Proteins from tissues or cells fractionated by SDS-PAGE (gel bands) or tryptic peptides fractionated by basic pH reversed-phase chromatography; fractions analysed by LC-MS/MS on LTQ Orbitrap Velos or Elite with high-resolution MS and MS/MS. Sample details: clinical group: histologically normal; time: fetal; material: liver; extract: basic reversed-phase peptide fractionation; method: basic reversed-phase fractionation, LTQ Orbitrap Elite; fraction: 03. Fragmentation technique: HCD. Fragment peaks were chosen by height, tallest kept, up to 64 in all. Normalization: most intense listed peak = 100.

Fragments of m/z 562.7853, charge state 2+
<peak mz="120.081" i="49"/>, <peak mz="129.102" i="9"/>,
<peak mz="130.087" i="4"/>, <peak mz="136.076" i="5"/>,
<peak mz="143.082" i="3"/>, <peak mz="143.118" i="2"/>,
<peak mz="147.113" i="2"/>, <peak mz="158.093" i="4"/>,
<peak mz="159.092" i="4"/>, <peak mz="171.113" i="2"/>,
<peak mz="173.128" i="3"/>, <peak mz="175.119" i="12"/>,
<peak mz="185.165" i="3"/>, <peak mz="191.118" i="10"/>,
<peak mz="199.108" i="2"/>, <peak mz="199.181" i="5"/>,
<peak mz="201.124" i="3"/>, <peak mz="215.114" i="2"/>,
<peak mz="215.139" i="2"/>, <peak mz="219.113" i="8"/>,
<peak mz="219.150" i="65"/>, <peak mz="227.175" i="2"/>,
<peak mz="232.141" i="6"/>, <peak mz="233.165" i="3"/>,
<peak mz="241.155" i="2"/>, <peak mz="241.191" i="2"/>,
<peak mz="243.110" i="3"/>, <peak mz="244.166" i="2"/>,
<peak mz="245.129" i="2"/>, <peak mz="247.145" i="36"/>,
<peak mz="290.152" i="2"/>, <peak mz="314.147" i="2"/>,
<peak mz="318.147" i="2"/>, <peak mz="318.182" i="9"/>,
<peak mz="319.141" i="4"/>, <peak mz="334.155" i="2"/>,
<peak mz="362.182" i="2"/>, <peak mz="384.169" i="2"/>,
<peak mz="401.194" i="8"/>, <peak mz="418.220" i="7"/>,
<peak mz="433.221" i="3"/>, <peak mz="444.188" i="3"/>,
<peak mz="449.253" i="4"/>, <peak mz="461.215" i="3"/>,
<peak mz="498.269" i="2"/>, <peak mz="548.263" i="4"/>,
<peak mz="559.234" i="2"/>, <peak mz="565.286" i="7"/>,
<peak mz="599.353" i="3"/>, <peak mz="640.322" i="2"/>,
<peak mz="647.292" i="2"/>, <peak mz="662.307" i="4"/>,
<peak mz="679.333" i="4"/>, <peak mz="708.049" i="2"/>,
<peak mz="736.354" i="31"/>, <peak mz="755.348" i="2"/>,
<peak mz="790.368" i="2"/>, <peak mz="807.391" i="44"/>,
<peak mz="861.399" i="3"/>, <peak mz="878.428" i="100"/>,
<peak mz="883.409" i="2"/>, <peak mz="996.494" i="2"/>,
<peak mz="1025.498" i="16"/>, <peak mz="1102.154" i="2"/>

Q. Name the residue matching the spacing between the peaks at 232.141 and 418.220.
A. Here the gap is 186.079, a match for tryptophan (W) with its residue mass of 186.079.

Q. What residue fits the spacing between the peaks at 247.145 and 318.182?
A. The observed gap, 71.037, agrees with the residue mass of alanine (A), 71.037.

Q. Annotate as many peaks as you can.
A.
175.119 y1
232.141 y2
418.220 y3
565.286 y4
679.333 y5
736.354 y6
807.391 y7
878.428 y8
1025.498 y9
247.145 b2
318.182 b3
158.093 y1-NH3
215.114 y2-NH3
401.194 y3-NH3
548.263 y4-NH3
662.307 y5-NH3
790.368 y7-NH3
861.399 y8-NH3
219.150 a2
143.082 AA internal
191.118 FA-CO internal
219.113 FA internal
243.110 AGN internal
290.152 FAA internal
314.147 AAGN internal
319.141 GNF internal
334.155 FW internal
120.081 immonium F
159.092 immonium W

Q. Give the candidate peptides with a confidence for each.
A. VFAAGNFWGR (very strong)